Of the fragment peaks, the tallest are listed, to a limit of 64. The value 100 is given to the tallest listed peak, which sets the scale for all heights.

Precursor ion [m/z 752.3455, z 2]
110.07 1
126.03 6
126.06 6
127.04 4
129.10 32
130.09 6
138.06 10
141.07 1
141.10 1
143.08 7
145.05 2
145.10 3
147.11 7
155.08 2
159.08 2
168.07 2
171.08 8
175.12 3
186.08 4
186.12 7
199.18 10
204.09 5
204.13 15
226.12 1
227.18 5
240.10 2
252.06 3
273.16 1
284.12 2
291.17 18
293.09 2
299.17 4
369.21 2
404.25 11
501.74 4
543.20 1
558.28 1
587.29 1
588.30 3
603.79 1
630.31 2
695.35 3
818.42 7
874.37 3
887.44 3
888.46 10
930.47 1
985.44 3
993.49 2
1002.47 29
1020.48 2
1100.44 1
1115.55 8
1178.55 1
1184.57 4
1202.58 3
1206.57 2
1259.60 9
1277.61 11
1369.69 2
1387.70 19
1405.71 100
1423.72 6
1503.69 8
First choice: KAFERADS[Phospho]DLSGK, high
PTMs: phosphorylation on S8; Calculated monoisotopic mass: 1502.6766 Da; Bonds covered: 5 of 12; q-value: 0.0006; Source protein: EF-hand domain-containing protein (A0A913X8H2); Taxon: Exaiptasia diaphana; Observed mass: 1502.676 Da; Residues the ladder does not order: K1-D7, S8-D9
Fragment assignments:
129.10 y1-H2O+
1002.47 b9-H3PO4+
291.17 y3+
204.13 y2+
1277.61 y12-H3PO4+
404.25 y4+
1259.60 b12-H3PO4+
1115.55 b10-H3PO4+
1503.69 parent+
186.12 y2-H2O+
818.42 b7+
147.11 y1+
130.09 y1-NH3+
501.74 b9-H3PO4++
887.44 b8-H3PO4+
588.30 y6-H3PO4+
1202.58 b11-H3PO4+
1206.57 y11-H3PO4+
630.31 b12-H3PO4++
930.47 y9-H3PO4+
558.28 b10-H3PO4++
273.16 y3-H2O+
603.79 y11-H3PO4++
1100.44 b9+

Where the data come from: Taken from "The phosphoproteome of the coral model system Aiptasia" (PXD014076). Origin (species): Exaiptasia diaphana. Proteins were cut into peptides with trypsin. Fragments with a clear isotope pattern were recalculated as singly charged ions.